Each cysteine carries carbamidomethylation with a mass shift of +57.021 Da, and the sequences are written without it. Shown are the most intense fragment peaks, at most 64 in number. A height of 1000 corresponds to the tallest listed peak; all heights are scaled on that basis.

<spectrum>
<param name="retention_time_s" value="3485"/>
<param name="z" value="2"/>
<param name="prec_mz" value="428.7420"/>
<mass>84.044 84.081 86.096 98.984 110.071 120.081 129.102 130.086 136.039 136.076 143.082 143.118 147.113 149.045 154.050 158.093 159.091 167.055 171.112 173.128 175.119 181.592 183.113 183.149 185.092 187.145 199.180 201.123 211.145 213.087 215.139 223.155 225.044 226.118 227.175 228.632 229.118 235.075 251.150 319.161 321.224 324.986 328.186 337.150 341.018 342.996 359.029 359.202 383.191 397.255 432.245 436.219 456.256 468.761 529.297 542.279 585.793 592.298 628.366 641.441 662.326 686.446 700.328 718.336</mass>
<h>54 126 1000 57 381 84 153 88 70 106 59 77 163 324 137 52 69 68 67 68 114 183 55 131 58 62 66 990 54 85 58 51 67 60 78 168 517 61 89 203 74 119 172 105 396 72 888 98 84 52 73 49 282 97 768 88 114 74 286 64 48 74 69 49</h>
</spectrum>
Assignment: DLVPLGDK [secure, 99%]
Molecular formula: C38H65N9O13 | Mass error: -0.9 ppm | Protein match: Spectrin alpha chain, erythrocytic 1 (SPTA1, P02549) | Organism: Homo sapiens
Peak assignments:
mz,ion
84.081,K-17 immonium
86.096,L/I immonium
129.102,y1-18
130.086,y1-17
143.118,internal-LG-28
147.113,y1
171.112,internal-LG
183.149,internal-PL-28
201.123,a2
211.145,internal-PL
229.118,b2
319.161,y3
328.186,b3
383.191,internal-PLGD
432.245,y4
529.297,y5
628.366,y6

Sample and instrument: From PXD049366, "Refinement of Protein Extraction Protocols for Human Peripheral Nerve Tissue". Material from Homo sapiens was analysed. Sample conditions: material: sural nerve tissue, fresh frozen; extract: RIPA buffer, Bullet Blender. Peptides were produced with trypsin as the protease. MS2 spectra: HCD, acquired on Orbitrap Eclipse.